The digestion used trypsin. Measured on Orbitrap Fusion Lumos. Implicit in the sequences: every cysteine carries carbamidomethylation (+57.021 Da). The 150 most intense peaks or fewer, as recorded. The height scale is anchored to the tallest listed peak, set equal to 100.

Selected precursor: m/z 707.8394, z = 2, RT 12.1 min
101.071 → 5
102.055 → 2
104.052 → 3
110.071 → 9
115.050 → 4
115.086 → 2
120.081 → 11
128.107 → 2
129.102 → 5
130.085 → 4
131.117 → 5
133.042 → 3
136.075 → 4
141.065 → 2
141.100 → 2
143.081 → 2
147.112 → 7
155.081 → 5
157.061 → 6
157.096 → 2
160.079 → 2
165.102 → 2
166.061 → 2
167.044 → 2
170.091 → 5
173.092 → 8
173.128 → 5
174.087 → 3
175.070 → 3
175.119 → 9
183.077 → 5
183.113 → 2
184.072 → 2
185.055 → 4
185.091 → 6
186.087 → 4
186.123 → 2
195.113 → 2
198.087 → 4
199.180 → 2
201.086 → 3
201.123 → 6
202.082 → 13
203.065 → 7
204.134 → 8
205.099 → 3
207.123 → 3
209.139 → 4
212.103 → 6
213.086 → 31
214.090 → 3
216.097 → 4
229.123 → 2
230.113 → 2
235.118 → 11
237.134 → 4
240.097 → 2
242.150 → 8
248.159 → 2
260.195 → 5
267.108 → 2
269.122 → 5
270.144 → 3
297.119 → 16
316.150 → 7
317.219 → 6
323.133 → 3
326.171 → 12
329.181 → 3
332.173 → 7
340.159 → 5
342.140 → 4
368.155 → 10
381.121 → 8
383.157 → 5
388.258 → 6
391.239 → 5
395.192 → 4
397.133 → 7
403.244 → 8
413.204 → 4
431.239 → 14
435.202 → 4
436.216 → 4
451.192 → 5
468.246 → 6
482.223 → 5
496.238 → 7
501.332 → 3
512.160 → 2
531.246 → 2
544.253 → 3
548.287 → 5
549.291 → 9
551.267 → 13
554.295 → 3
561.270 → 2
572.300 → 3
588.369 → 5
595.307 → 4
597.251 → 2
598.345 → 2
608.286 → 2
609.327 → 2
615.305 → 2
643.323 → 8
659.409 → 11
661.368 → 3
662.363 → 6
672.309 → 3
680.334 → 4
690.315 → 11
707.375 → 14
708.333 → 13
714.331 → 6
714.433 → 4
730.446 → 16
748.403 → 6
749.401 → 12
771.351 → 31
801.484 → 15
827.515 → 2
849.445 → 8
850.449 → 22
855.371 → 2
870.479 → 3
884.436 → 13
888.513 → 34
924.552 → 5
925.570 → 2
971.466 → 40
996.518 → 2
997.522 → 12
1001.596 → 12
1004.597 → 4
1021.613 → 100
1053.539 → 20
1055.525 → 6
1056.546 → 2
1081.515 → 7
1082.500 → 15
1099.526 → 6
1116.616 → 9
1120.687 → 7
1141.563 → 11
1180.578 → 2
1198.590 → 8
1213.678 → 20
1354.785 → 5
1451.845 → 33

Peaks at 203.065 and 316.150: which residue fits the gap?
The gap equals 113.085 and corresponds to leucine or isoleucine (L/I), which has a residue mass of 113.084.

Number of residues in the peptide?
A total of 12 residues.

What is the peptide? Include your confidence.
SDLQSLGYCMLK
Probability: 99%
Alternative assignments: none in contention

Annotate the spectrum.
147.112 (y1) | 260.195 (y2) | 391.239 (y3) | 551.267 (y4) | 714.331 (y5) | 771.351 (y6) | 884.436 (y7) | 971.466 (y8) | 1099.526 (y9) | 203.065 (b2) | 316.150 (b3) | 129.102 (y1-H2O) | 130.085 (y1-NH3) | 1081.515 (y9-H2O) | 1082.500 (y9-NH3) | 185.055 (b2-H2O) | 175.070 (a2) | 101.071 (imm. Q) | 104.052 (imm. M) | 133.042 (imm. C(cam)) | 136.075 (imm. Y)